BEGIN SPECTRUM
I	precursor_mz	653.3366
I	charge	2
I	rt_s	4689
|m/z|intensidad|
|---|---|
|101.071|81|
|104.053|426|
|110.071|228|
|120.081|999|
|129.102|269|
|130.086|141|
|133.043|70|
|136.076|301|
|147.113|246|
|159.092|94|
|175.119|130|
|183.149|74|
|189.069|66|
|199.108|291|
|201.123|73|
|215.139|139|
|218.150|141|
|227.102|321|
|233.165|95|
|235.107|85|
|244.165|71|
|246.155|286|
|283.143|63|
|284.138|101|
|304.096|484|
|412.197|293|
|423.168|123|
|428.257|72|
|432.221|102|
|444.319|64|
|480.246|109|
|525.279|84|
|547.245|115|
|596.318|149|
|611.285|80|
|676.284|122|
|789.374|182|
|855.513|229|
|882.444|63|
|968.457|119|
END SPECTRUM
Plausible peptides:
1. MGDFPWQIAIK: 98%
PTMs: none; Formula: C62H92N14O15S; Calculated mass: 1304.6587 Da; Precursor mass error: -0.1 ppm; Backbone bonds with an ion: 5 of 10; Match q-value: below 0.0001
What each peak is:
- immonium Q, 101.071
- immonium M, 104.053
- immonium F, 120.081
- y1-H2O, 129.102
- y1-NH3, 130.086
- y1, 147.113
- immonium W, 159.092
- b2, 189.069
- b3, 304.096
- int(PWQ), 412.197
- y7²⁺, 428.257
- y4, 444.319
- int(PWQI), 525.279
- int(PWQIA), 596.318
- y7, 855.513

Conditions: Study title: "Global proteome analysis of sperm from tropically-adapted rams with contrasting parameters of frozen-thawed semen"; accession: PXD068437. Sample organism: Ovis aries. Sample details: strain: hair sheep. Proteins were digested with trypsin. Run on Q Exactive Plus.